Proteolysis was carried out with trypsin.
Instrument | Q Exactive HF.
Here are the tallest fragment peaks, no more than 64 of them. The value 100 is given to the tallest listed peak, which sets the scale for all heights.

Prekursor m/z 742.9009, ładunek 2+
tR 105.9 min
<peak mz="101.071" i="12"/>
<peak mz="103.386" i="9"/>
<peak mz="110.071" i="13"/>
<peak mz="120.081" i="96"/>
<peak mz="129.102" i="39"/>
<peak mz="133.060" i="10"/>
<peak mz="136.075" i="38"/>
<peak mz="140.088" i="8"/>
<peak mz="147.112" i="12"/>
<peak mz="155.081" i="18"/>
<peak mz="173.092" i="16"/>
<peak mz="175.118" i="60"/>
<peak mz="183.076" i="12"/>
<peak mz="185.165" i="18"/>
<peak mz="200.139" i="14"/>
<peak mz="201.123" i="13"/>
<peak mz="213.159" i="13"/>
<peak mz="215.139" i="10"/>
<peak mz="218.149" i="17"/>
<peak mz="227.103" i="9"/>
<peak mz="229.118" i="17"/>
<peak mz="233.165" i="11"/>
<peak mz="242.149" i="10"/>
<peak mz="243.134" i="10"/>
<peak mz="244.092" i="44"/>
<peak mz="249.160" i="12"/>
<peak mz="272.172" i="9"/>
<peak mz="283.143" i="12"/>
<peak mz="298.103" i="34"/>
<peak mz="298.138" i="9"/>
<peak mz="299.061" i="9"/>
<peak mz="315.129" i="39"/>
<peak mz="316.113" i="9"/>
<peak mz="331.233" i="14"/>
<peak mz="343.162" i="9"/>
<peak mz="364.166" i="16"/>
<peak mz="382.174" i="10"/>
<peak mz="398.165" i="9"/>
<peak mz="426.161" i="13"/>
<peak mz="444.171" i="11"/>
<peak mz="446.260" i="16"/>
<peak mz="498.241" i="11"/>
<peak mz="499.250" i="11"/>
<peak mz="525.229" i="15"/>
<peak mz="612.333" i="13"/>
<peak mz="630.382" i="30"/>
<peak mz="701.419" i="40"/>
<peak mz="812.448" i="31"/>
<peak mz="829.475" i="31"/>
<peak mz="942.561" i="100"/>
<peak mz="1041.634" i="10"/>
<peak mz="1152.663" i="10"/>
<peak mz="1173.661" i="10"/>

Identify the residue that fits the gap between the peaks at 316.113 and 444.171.
They sit 128.058 apart, and that matches glutamine (Q) (residue mass 128.059).

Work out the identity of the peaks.
147.112 (y1 +K) | 218.149 (y2 +A) | 331.233 (y3 +I) | 446.260 (y4 +D) | 630.382 (y6 +AL) | 701.419 (y7 +A) | 829.475 (y8 +Q) | 942.561 (y9 +L) | 1041.634 (y10 +V) | 316.113 (b3 +EAD) | 444.171 (b4 +Q) | 129.102 (y1-H2O) | 200.139 (y2-H2O) | 201.123 (y2-NH3) | 812.448 (y8-NH3) | 1152.663 (y11-NH3) | 183.076 (b2-H2O) | 298.103 (b3-H2O) | 426.161 (b4-H2O) | 525.229 (b5-H2O) | 173.092 (a2) | 185.165 (internal VL-CO) | 213.159 (internal VL) | 229.118 (internal LD) | 242.149 (internal LQ) | 244.092 (internal DQ) | 315.129 (internal ADQ) | 343.162 (internal DQV) | 101.071 (Q immonium)

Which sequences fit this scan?
- EADQVLQAALDIAK (0.99)

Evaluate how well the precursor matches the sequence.
Taking 742.9014 as the calculated m/z, the error equals -0.7 ppm.

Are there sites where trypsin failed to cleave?
Count: 0.

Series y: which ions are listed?
y1, y2, y3, y4, y6, y7, y8, y9 and y10.